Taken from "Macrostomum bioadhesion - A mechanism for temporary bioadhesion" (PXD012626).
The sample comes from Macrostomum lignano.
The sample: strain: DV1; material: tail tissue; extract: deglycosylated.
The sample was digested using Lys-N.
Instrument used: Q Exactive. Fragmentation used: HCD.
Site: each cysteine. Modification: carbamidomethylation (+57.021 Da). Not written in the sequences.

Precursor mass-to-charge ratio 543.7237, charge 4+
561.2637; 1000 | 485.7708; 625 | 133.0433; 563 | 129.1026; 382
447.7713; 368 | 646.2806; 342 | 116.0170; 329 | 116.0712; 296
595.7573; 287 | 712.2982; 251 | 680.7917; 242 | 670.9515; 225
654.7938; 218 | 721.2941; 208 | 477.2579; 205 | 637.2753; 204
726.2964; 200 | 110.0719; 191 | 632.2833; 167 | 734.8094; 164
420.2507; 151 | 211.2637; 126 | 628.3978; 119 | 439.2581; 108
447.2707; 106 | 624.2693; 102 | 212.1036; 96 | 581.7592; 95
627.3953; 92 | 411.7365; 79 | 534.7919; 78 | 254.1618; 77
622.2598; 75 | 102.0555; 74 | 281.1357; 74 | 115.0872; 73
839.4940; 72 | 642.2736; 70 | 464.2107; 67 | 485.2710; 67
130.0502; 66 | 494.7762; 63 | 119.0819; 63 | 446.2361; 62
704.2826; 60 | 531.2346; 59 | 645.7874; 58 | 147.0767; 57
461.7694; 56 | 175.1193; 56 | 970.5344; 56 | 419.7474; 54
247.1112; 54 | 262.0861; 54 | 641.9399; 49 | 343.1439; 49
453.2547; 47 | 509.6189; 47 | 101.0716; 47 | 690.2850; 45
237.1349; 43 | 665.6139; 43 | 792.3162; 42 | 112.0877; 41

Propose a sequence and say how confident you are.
{"TCTRCRPEETCCPRSSD": "99%"}

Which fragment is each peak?
y4 464.21, y5 561.26, y5^2 281.14, y6 721.29, b2 262.09, b8^2 531.23, b9^2 595.76, b10^2 646.28, b11^2 726.30, b14^3 622.26, b10-18^2 637.28, immonium E 102.06, immonium R-17 112.09, immonium C(cam) 133.04